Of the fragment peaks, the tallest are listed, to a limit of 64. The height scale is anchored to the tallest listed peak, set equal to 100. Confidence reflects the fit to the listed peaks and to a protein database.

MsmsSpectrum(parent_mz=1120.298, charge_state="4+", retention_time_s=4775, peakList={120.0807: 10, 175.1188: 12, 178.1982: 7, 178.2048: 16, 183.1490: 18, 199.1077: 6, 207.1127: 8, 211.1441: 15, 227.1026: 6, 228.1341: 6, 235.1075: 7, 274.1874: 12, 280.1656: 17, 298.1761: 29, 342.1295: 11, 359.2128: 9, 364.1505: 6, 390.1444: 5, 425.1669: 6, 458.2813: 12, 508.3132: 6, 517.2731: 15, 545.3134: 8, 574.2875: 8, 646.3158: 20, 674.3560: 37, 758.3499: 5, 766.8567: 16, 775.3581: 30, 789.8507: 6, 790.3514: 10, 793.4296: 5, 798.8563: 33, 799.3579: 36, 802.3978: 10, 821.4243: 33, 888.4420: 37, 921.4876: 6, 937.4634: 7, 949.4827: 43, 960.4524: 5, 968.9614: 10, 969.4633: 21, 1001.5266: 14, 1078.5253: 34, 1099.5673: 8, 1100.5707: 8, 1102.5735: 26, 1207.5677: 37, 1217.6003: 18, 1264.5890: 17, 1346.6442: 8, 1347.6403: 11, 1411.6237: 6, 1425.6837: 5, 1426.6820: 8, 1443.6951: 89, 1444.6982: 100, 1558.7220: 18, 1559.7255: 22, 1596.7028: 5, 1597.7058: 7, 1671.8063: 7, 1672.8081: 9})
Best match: [+229.1629]-EVSEFQEEGM[+15.9949]NAINLPLSPISFELDPEDTLLEENEVR
How sure: confident
Runners-up: none
Calculated mass: 4477.1573 Da | Matched intensity: 81% | Bond coverage: 24 of 36 | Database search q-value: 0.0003 | Source protein: Alpha-parvin (Parva, Q9EPC1) | Organism: Mus musculus
Peak identities:
F immonium: 120.0807
y1: 175.1188
int(LP-CO): 183.1490
int(PE-CO): 199.1077
int(SF-CO): 207.1127
int(LP): 211.1441
int(PE): 227.1026
int(IN): 228.1341
int(SF): 235.1075
y2: 274.1874
int(PLS-H2O): 280.1656
int(PLS): 298.1761
int(DPE): 342.1295
b1: 359.2128
int(SEF): 364.1505
int(GM[+15.9949]NA): 390.1444
b2: 458.2813
int(PLSPI): 508.3132
y4: 517.2731
b3: 545.3134
int(PISFE): 574.2875
y5: 646.3158
b4: 674.3560
y6: 775.3581
a5: 793.4296
b5: 821.4243
y7: 888.4420
a6: 921.4876
b6: 949.4827
y8: 1001.5266
b7: 1078.5253
y9: 1102.5735
b8: 1207.5677
y10: 1217.6003
b9: 1264.5890
y11: 1346.6442
y11 isotope: 1347.6403
b10: 1411.6237
y12-H2O: 1425.6837
y12-NH3: 1426.6820
y12: 1443.6951
y12 isotope: 1444.6982
y13: 1558.7220
y13 isotope: 1559.7255
b12: 1596.7028
b12 isotope: 1597.7058
y14: 1671.8063
y14 isotope: 1672.8081

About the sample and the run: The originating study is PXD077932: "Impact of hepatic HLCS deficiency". Sample from Mus musculus. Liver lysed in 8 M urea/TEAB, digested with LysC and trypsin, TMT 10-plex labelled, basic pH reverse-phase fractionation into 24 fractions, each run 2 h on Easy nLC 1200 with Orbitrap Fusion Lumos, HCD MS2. Sample conditions: run type: fraction series; material: liver; genotype: Hlcs floxed; time: 24 h fasted; tmt mix: eGFP-injected control and iCre-injected Hlcs liver knockout; fraction: 17. Digested with trypsin. Recorded with HCD fragmentation (instrument: Orbitrap Fusion Lumos).